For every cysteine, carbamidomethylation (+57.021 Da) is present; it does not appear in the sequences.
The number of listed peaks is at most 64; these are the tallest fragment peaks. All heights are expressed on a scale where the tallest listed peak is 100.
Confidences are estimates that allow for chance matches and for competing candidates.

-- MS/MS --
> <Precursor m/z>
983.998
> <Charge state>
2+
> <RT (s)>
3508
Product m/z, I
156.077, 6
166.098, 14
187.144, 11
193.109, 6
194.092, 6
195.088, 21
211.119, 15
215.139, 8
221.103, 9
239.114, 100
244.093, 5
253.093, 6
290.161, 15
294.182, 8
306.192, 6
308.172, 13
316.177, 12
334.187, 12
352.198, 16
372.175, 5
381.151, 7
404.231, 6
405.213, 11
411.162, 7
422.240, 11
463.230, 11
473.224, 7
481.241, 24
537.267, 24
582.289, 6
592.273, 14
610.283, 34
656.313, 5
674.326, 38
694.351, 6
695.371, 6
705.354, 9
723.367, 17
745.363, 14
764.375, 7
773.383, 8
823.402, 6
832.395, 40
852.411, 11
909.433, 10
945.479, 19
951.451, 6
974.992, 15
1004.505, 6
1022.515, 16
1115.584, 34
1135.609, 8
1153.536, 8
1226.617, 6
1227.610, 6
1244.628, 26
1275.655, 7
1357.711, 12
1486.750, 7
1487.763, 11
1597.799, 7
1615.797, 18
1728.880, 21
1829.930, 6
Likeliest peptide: HTIEEIEGLISAHDQFK - almost certain
Modifications: none
Monoisotopic mass: 1965.9796 Da
Intensity explained: 86%
Bond coverage: 15 of 16
Observed mass: 1965.981 Da
Interpreted peaks:
- internal TI-CO, 187.144
- a2, 211.119
- internal TI, 215.139
- b2-H2O, 221.103
- b2, 239.114
- internal DQ, 244.093
- internal HD, 253.093
- y2, 294.182
- b3-H2O, 334.187
- b3, 352.198
- internal IEE, 372.175
- internal HDQ, 381.151
- y3-H2O, 404.231
- y3-NH3, 405.213
- internal SAHD, 411.162
- y3, 422.240
- b4-H2O, 463.230
- internal TIEE, 473.224
- b4, 481.241
- y4, 537.267
- a5, 582.289
- b5-H2O, 592.273
- b5, 610.283
- y5-H2O, 656.313
- y5, 674.326
- a6, 695.371
- b6-H2O, 705.354
- b6, 723.367
- y6, 745.363
- b14-H2O(2+), 764.375
- b14(2+), 773.383
- y7, 832.395
- b7, 852.411
- b8, 909.433
- y8, 945.479
- precursor-H2O(2+), 974.992
- b9-H2O, 1004.505
- b9, 1022.515
- y10, 1115.584
- b10, 1135.609
- y11-H2O, 1226.617
- y11-NH3, 1227.610
- y11, 1244.628
- b12-H2O, 1275.655
- y12, 1357.711
- y13, 1486.750
- y13 13C, 1487.763
- y14-H2O, 1597.799
- y14, 1615.797
- y15, 1728.880
- y16, 1829.930

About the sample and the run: Material from Homo sapiens was analysed. Conditions of this sample: clinical group: histologically normal; time: adult; material: monocytes; extract: basic reversed-phase peptide fractionation; method: basic reversed-phase fractionation, LTQ Orbitrap Elite; fraction: 12. The experiment used HCD for fragmentation.